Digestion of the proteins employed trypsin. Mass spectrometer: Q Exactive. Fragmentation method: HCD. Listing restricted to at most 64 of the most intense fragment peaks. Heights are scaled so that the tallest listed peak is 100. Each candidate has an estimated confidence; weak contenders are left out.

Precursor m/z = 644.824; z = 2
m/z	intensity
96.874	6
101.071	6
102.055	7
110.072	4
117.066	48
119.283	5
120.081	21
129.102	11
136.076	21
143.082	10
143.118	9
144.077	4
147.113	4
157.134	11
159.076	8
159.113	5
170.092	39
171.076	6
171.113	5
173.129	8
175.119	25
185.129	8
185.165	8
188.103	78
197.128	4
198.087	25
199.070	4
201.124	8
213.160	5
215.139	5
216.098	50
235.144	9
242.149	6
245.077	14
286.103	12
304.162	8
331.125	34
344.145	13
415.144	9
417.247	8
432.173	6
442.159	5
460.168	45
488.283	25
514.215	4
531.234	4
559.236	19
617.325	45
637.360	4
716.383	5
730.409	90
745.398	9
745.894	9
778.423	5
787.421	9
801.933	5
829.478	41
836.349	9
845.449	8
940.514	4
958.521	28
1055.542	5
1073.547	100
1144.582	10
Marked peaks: y9 1073.547; y6 730.409; a2 188.103; b2 216.098; a1 117.066; b4 460.168; y5 617.325; y7 829.478; b3 331.125; y8 958.521; b2-H2O 198.087; y4 488.283; y1 175.119; b5 559.236; internal DE 245.077; internal DEV 344.145; internal AL-CO 157.134; y10 1144.582; y2 304.162; y3 417.247; internal AL 185.129; internal VI-CO 185.165; imm E 102.055; a4 432.173; internal VI 213.160; b4-H2O 442.159; y9-H2O 1055.542; y8-H2O 940.514
Shortlist:
#1 [Carbamidomethyl]-SADEVIEALER [80%]
Precursor neutral mass: 1287.633 Da